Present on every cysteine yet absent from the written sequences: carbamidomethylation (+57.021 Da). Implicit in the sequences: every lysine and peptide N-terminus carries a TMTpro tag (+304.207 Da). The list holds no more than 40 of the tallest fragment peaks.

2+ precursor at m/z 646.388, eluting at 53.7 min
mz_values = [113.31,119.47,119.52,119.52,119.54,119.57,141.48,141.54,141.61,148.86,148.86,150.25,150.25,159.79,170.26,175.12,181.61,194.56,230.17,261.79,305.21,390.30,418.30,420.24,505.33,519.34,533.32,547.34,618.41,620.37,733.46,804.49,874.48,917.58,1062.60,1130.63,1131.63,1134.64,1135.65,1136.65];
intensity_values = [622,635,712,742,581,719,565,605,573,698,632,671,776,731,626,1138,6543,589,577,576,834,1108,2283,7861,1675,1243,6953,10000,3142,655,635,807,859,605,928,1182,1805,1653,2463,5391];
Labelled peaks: b1 418.30, y1 175.12, a1 390.30, y8 874.48, tag ion 305.21, b5 804.49, b3 620.37, b4 733.46, b6 917.58
Peptide: LMALALAER (fairly confident)
Mods: only the fixed ones | Elemental formula: C51[13C]7H103N13[15N]2O15S | Calculated monoisotopic mass: 1290.7654 Da | Bonds covered: 6 of 8 | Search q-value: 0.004 | Source protein: Rho GTPase-activating protein 33 (ARHGAP33, O14559) | Position in protein: 899-907 | Order taken from the database: M2-A3, A7-E8

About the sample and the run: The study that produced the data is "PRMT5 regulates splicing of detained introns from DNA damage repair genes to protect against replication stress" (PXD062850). This one is from Homo sapiens. Experimental condition: material: Merkel cell carcinoma cells. The digest was prepared with trypsin. Mass spectrometer: Orbitrap Eclipse. Fragmentation method: HCD.